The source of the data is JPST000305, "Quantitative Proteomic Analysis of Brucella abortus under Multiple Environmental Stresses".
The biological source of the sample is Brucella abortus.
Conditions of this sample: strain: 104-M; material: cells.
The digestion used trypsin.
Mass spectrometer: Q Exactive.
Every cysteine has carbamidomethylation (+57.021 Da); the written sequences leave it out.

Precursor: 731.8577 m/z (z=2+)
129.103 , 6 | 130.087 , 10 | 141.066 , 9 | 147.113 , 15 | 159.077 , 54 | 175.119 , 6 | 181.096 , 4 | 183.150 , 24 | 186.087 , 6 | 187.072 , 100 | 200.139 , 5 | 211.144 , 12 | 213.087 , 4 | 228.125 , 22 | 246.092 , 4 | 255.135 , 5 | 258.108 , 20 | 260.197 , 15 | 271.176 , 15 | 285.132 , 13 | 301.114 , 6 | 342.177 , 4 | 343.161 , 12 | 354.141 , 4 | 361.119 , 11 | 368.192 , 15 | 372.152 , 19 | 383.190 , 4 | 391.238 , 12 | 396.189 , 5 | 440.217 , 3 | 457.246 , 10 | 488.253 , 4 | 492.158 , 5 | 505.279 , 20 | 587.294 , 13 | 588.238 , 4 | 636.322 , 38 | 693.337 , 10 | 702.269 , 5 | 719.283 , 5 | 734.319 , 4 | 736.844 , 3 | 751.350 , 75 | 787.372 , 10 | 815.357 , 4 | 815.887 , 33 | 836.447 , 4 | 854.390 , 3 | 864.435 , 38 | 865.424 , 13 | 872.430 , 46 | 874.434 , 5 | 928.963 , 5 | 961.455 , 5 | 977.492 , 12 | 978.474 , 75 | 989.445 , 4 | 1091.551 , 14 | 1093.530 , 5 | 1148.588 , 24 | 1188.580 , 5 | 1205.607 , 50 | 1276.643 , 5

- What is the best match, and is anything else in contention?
  - DAAGGLNIDMNMLK | 0.99

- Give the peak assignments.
  147.113: y1 | 260.197: y2 | 391.238: y3 | 505.279: y4 | 636.322: y5 | 751.350: y6 | 864.435: y7 | 978.474: y8 | 1091.551: y9 | 1148.588: y10 | 1205.607: y11 | 1276.643: y12 | 187.072: b2 | 258.108: b3 | 372.152: b5 | 129.103: y1-H2O | 130.087: y1-NH3 | 488.253: y4-NH3 | 734.319: y6-NH3 | 961.455: y8-NH3 | 1188.580: y11-NH3 | 354.141: b5-H2O | 159.077: a2 | 186.087: int AGG | 246.092: int MN | 342.177: int GGLN | 343.161: int NID | 361.119: int DMN | 492.158: int DMNM

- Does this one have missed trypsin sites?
  The peptide contains none.

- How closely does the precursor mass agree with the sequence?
  From the calculated m/z, 731.8551, an error of +3.6 ppm follows.

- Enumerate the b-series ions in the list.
  b2, b3 and b5.

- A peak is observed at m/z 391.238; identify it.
  The peak at m/z 391.238 is the ion y3, which here means the last 3 residues (MLK), charge 1+.